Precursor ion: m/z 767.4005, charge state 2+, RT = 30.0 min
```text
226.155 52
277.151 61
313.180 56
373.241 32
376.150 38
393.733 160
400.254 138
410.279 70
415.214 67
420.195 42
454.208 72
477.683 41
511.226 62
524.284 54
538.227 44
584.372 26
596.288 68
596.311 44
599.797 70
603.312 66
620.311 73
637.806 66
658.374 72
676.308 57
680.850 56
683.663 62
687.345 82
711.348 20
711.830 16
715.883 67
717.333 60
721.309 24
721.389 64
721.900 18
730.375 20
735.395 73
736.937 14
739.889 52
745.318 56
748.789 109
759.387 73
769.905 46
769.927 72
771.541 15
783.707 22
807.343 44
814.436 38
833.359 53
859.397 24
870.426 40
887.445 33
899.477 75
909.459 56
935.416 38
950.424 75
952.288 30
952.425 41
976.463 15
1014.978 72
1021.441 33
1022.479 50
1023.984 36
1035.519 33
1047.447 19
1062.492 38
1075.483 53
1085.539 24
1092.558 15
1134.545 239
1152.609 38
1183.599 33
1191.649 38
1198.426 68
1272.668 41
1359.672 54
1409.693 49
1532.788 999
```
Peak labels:
mz,ion
1134.545,b10
400.254,y4
950.424,b8
620.311,y12-H2O^2
511.226,b9^2
277.151,b2
1359.672,b12
1021.441,b9
584.372,y6
Possible peptides: {"YLDDSRAEALPKVG": "90%"}
Modified residues: none
Elemental formula: C67H108N18O23
Precursor mass error: +1.9 ppm
Share of listed intensity explained: 15%
Bond coverage: 5 of 13
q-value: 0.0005
Protein: 2,3-bisphosphoglycerate-dependent phosphoglycerate mutase (gpmA, B8GYN6)
Location: 224-237
Species: Caulobacter vibrioides
Order taken from the database: Y1-L2, D3-E8, P11-K12, V13-G14

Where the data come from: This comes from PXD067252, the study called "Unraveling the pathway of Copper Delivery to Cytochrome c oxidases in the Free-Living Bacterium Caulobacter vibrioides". The sample was sourced from Caulobacter vibrioides NA1000. The sample: strain: NA1000; material: whole cells. Protease used: trypsin. Which instrument? timsTOF Pro.